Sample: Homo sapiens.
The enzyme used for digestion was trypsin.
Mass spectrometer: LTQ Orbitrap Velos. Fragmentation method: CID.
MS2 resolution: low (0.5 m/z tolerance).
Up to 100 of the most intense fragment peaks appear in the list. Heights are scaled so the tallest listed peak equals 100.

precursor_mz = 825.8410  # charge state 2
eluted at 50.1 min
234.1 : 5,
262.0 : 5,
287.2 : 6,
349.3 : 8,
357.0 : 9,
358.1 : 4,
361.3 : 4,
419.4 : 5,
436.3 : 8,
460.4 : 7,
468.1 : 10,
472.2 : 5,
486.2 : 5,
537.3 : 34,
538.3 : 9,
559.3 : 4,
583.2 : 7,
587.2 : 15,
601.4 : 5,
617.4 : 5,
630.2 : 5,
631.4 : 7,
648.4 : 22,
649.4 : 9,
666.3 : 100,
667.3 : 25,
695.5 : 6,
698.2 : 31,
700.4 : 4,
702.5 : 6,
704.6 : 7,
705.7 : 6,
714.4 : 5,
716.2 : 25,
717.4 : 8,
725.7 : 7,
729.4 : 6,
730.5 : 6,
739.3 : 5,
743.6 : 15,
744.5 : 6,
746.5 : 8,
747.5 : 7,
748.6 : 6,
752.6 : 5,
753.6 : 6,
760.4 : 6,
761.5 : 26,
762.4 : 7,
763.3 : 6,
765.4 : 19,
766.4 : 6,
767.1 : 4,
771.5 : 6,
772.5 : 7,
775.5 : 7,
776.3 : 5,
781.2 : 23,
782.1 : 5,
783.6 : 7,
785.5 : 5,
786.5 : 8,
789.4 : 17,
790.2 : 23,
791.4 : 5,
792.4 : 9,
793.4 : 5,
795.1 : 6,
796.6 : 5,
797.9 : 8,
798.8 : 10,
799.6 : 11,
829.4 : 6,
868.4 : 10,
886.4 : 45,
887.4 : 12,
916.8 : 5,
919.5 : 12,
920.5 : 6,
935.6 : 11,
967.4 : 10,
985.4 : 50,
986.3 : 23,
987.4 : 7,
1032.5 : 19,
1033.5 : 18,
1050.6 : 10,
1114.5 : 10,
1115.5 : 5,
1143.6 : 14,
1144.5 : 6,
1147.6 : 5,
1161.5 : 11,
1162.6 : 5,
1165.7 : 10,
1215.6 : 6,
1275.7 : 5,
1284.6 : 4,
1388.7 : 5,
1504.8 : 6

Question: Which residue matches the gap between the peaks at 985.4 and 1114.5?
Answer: A gap of 129.1 fits glutamate (E), residue mass 129.0.

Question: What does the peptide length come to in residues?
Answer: 14 residues.

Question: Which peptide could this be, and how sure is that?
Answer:
#1 (+42.01)-SLY(+79.97)DDLGVETSDSK (prob. 0.99)

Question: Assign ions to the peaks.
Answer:
mz,ion
234.1,y2+
349.3,y3+
436.3,y4+
468.1,b3-H2O+
486.2,b3+
537.3,y5+
538.3,y5+ iso1
583.2,b4-H2O+
648.4,y6-H2O+
649.4,y6-H2O+ iso1
666.3,y6+
667.3,y6+ iso1
698.2,b5-H2O+
716.2,b5+
717.4,b5+ iso1
761.5,y13++
765.4,y7+
766.4,y7+ iso1
829.4,b6+
868.4,b7-H2O+
886.4,b7+
887.4,b7+ iso1
935.6,y9+
967.4,b8-H2O+
985.4,b8+
986.3,b8+ iso1
1032.5,y10-H2O+
1050.6,y10+
1114.5,b9+
1115.5,b9+ iso1
1147.6,y11-H2O+
1165.7,y11+
1215.6,b10+
1284.6,b11-H2O+

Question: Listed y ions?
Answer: y2, y3, y4, y5, y6, y7, y9, y10, y11 and y13.